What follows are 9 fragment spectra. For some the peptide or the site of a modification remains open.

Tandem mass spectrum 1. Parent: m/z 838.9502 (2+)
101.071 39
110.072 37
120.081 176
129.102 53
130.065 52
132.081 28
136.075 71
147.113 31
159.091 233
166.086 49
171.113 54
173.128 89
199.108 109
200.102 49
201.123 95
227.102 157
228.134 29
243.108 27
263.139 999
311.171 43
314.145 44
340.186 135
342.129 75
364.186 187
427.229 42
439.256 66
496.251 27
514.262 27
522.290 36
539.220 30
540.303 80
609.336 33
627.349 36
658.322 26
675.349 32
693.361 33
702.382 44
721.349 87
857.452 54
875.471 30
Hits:
  SIAQNLTFPELVTPF (0.99)
Chemical formula: C79H121N17O23
Precursor mass error: +2.2 ppm
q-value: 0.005
Specificity: one end was not made by the enzyme
Fragment assignments:
  101.071 Imm-Q
  120.081 Imm-F
  166.086 y1
  171.113 internal TP-CO
  173.128 a2
  199.108 internal TP
  200.102 internal AQ
  201.123 b2
  227.102 internal PE
  228.134 internal NL
  243.108 internal QN
  263.139 y2
  314.145 internal AQN
  340.186 internal PEL
  364.186 y3
  427.229 internal IAQN
  439.256 internal PELV
  496.251 b5-H2O
  514.262 b5
  540.303 internal PELVT
  609.336 b6-H2O
  627.349 b6
  857.452 b8-H2O

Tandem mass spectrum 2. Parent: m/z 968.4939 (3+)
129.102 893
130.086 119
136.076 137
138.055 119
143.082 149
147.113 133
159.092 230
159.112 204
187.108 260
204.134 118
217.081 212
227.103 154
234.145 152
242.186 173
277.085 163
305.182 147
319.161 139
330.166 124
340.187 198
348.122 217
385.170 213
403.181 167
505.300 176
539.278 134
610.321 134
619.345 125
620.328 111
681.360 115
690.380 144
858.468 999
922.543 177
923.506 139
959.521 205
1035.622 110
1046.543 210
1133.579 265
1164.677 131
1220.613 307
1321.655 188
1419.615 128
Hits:
  LKPELAQAALEAMEATSSTTPAANSLASK picked at isotope +2 (0.90)
Chemical formula: C123H209N33O45S
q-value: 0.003
Fragment assignments:
  129.102 y1-H2O
  130.086 y1-NH3
  147.113 y1
  234.145 y2
  242.186 b2
  305.182 y3
  340.187 internal PEL
  505.300 y5
  610.321 internal PELAQA
  619.345 y6
  690.380 y7
  858.468 y9
  922.543 b9
  959.521 y10
  1035.622 b10
  1133.579 b23-NH3²⁺
  1164.677 b11
  1321.655 y27-H2O²⁺

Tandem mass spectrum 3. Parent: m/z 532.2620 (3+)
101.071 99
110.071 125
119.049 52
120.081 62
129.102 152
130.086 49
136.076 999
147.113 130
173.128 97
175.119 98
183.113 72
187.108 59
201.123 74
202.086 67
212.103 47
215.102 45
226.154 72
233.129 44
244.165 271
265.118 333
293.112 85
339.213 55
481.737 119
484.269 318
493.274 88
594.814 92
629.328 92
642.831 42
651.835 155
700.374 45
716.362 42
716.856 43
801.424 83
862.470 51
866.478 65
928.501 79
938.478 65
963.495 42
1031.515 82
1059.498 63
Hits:
  YEGGPYGQR(+14.02)PMTPK (0.35)
  none of these (0.65)
Fragment assignments:
  101.071 Imm-Q
  129.102 y1-H2O
  130.086 y1-NH3
  136.076 Imm-Y
  147.113 y1
  212.103 internal GGP
  226.154 y2-H2O
  244.165 y2
  265.118 a2
  293.112 b2
  594.814 y10²⁺
  642.831 y12-H2O²⁺
  651.835 y12²⁺
  716.362 y13²⁺
  928.501 y8

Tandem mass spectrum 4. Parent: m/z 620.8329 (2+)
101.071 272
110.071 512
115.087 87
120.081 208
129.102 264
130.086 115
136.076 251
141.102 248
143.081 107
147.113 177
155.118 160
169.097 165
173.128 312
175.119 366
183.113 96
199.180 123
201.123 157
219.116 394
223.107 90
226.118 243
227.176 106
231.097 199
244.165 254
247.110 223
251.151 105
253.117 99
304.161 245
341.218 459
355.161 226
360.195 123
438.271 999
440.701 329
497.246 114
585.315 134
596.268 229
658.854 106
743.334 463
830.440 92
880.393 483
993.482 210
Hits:
  APQEYTIPPPK (0.75)
  none of these (0.25)
Fragment assignments:
  101.071 Imm-Q
  129.102 y1-H2O
  130.086 y1-NH3
  136.076 Imm-Y
  141.102 a2
  147.113 y1
  169.097 b2
  244.165 y2
  341.218 y3
  355.161 internal PQE
  438.271 y4
  585.315 y10²⁺

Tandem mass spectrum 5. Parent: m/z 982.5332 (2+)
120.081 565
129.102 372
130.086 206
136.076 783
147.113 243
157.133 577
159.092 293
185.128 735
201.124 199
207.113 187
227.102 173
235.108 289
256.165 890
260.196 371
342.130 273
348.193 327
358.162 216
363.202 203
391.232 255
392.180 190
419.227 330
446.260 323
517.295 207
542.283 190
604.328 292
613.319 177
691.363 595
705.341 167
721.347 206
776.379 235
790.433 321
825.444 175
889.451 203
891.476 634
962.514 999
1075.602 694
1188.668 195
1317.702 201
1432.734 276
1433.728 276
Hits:
  AIAYLN(+0.98)ELLATVSSAGEIK (0.99)
Chemical formula: C88H146N20O30
Precursor mass error: +0.2 ppm
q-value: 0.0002
Fragment assignments:
  129.102 y1-H2O
  130.086 y1-NH3
  136.076 Imm-Y
  147.113 y1
  157.133 a2
  185.128 b2
  201.124 internal TV
  207.113 internal AY-CO
  235.108 internal AY
  256.165 b3
  260.196 y2
  348.193 internal IAY
  358.162 internal LN(+0.98)E
  391.232 a4
  392.180 internal YLN(+0.98)
  419.227 b4
  446.260 y4
  517.295 y5
  604.328 y6
  691.363 y7
  776.379 b7
  790.433 y8
  889.451 b8
  891.476 y9
  962.514 y10
  1075.602 y11
  1188.668 y12
  1432.734 y14
  1433.728 y14+i

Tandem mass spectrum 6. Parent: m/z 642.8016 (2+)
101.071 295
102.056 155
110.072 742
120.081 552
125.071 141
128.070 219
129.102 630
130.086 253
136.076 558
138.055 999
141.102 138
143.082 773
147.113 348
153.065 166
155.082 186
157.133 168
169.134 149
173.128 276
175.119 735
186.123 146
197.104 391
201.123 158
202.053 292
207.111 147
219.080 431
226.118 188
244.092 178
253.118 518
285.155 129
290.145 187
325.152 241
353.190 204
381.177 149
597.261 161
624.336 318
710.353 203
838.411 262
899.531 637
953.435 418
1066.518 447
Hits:
  AM(+15.99)LDQLM(+31.99)GTTR (0.85)
  none of these (0.15)
Chemical formula: C50H89N15O20S2
Precursor mass error: +2.9 ppm
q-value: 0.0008
Fragment assignments:
  101.071 Imm-Q
  155.082 b2-CH4SO
  175.119 y1
  219.080 b2
  597.261 y5
  624.336 b6-CH4SO
  710.353 y6
  838.411 y7
  953.435 y8
  1066.518 y9

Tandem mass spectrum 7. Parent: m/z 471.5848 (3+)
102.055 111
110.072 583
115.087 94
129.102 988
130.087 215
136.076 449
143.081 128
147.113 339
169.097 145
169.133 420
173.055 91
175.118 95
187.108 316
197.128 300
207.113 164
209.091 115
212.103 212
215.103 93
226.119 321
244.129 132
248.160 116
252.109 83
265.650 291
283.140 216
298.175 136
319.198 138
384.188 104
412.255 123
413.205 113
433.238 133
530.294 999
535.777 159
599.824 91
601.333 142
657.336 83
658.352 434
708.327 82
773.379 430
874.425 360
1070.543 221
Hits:
  VDKPVTN(+0.98)GAPNATK (0.99)
Chemical formula: C60H101N17O22
Precursor mass error: +1.3 ppm
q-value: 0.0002
Fragment assignments:
  129.102 y1-H2O
  130.087 y1-NH3
  147.113 y1
  169.097 internal AP
  169.133 internal PV-CO
  173.055 internal N(+0.98)G
  187.108 a2
  197.128 internal PV
  212.103 internal PN
  215.103 b2
  226.119 internal GAP
  244.129 internal DK
  248.160 y2
  265.650 y5²⁺
  283.140 internal APN
  298.175 internal PVT
  319.198 y3
  384.188 internal PNAT
  413.205 internal PVTN(+0.98)
  433.238 y4
  530.294 y5
  535.777 y11²⁺
  599.824 y12²⁺
  601.333 y6
  657.336 y13²⁺
  658.352 y7
  773.379 y8
  874.425 y9
  1070.543 y11

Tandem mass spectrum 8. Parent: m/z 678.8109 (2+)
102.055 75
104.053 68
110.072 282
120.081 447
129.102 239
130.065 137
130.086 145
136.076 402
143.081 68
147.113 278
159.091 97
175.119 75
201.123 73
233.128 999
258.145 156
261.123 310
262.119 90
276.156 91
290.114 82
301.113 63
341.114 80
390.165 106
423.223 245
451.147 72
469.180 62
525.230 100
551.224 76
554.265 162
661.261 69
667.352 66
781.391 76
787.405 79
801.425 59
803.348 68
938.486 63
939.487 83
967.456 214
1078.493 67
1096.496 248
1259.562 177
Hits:
  PYEGENLMFEK (0.99)
Chemical formula: C61H89N13O20S
Precursor mass error: +0.4 ppm
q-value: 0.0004
Fragment assignments:
  102.055 Imm-E
  104.053 Imm-M
  120.081 Imm-F
  129.102 y1-H2O
  130.086 y1-NH3
  136.076 Imm-Y
  147.113 y1
  233.128 a2
  258.145 y2-H2O
  261.123 b2
  276.156 y2
  301.113 internal GEN
  390.165 b3
  423.223 y3
  554.265 y4
  667.352 y5
  781.391 y6
  967.456 y8
  1078.493 y9-H2O
  1096.496 y9
  1259.562 y10

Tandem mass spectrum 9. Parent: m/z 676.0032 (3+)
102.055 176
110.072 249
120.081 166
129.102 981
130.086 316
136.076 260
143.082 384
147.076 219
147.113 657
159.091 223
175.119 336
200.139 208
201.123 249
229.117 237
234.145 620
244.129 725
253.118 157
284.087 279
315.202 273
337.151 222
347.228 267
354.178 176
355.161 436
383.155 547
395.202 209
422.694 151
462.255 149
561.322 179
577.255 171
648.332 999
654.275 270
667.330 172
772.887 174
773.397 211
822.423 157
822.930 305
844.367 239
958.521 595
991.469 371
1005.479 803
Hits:
  EN(-17.03)GVVEEEAKPSTETKPAK (0.40)
  none of these (0.60)
Fragment assignments:
  102.055 a1
  129.102 y1-H2O
  130.086 y1-NH3
  147.113 y1
  200.139 y2-H2O
  201.123 y2-NH3
  284.087 b3
  315.202 y3
  355.161 a4
  383.155 b4
  772.887 y14²⁺
  822.423 y15²⁺
  822.930 y15²⁺+i
  958.521 y9

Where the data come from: The origin of the sample is Drosophila melanogaster. Proteolytic enzyme: trypsin. Acquisition: HCD on Q Exactive.